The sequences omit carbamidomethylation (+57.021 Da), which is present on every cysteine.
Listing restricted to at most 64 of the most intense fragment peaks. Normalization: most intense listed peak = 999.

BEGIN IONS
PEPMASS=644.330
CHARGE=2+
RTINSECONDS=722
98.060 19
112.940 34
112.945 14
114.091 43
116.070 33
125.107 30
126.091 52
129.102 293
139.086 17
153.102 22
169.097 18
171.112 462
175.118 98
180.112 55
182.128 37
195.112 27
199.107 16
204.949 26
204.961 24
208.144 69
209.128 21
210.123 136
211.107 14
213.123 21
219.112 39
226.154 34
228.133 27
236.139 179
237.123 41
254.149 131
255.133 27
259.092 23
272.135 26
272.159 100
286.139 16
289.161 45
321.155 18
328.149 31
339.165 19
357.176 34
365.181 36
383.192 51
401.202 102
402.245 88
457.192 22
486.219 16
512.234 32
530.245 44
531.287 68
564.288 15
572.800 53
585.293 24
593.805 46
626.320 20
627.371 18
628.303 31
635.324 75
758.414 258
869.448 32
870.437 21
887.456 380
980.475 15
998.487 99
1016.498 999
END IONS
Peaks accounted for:
mz,ion
1016.498,y8
887.456,y7
758.414,y6
254.149,b2-H2O
401.202,b3
272.159,b2
998.487,y8-H2O
175.118,y1
402.245,y3
635.324,precursor-H2O^2
531.287,y4
572.800,y9^2
383.192,b3-H2O
289.161,y2
530.245,b4
357.176,int EIN
116.070,a1
869.448,y7-H2O
512.234,b4-H2O
628.303,y5-NH3
228.133,int IN
255.133,b2-NH3
272.135,y2-NH3
259.092,int EE
870.437,y7-NH3
339.165,int EIN-H2O
486.219,int EEIN
564.288,y9-NH3^2
Proposed sequence: [Acetyl]-TKEEINELNR [0.90]
Mods: acetylation on the N-terminus
Elemental formula: C53H90N16O21
Share of listed intensity explained: 59%
Bonds covered: 8 of 9
From protein: Keratin, type II cuticular Hb5 (Krt85, Q9Z2T6)
Residues: 335-344
Neutral mass: 1286.645 Da
Order not shown by the fragments: I5-N6

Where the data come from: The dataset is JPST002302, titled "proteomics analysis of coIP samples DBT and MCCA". Source species: Mus musculus. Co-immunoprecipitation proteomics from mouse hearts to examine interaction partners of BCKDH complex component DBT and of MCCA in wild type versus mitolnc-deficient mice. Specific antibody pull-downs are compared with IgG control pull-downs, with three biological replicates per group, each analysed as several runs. Recorded for this sample: treatment: anti-MCCA antibody pull-down. Protease: trypsin. Instrument = Q Exactive; fragmentation = HCD.